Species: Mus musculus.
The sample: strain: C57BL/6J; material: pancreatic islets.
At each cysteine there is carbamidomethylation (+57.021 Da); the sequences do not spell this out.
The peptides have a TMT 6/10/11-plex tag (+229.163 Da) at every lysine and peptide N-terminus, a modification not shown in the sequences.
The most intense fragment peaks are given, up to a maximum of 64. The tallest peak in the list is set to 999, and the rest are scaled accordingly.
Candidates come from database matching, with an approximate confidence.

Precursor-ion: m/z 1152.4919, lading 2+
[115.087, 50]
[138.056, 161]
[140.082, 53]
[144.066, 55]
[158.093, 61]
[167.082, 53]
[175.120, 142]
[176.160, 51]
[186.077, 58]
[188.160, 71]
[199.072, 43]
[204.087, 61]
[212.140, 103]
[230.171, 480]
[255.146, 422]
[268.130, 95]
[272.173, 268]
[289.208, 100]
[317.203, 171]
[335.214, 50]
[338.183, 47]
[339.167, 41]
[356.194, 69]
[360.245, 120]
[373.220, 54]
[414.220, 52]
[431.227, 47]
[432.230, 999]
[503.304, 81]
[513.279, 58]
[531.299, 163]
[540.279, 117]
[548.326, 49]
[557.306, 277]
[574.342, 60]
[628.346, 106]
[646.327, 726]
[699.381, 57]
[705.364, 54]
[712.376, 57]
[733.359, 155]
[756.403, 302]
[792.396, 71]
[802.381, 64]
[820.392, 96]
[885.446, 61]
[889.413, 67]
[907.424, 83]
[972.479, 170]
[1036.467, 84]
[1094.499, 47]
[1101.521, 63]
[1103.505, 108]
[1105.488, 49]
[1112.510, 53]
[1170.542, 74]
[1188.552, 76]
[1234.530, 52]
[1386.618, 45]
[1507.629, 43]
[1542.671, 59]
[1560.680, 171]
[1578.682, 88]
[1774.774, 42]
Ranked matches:
1. SDVDSSSES[Phospho]ESEGAAPSTPR | high
PTMs: phosphorylation on S9; Chemical formula: C85[13C]4H144N24[15N]O44P; Monoisotopic mass: 2302.9641 Da; Error: +2.2 ppm; Residues the ladder does not order: P16-S17
Interpreted peaks:
- y1-NH3, 158.093
- y1, 175.120
- intact tag, 230.171
- y2-NH3, 255.146
- y2, 272.173
- a1, 289.208
- b1, 317.203
- y3-NH3, 356.194
- y3, 373.220
- b2-H2O, 414.220
- b2, 432.230
- a3, 503.304
- b3, 531.299
- y5-NH3, 540.279
- y5, 557.306
- y6, 628.346
- b4, 646.327
- y7, 699.381
- a5, 705.364
- b5, 733.359
- y8, 756.403
- a6, 792.396
- b6-H2O, 802.381
- b6, 820.392
- y9, 885.446
- b7-H2O, 889.413
- b7, 907.424
- y10, 972.479
- b8, 1036.467
- y11, 1101.521
- parent-H3PO4++, 1103.505
- b9-H3PO4, 1105.488
- y12-H3PO4, 1170.542
- b10-H3PO4, 1234.530
- y14-H3PO4, 1386.618
- b13-H3PO4, 1507.629
- y16-H3PO4, 1560.680
- y18-H3PO4, 1774.774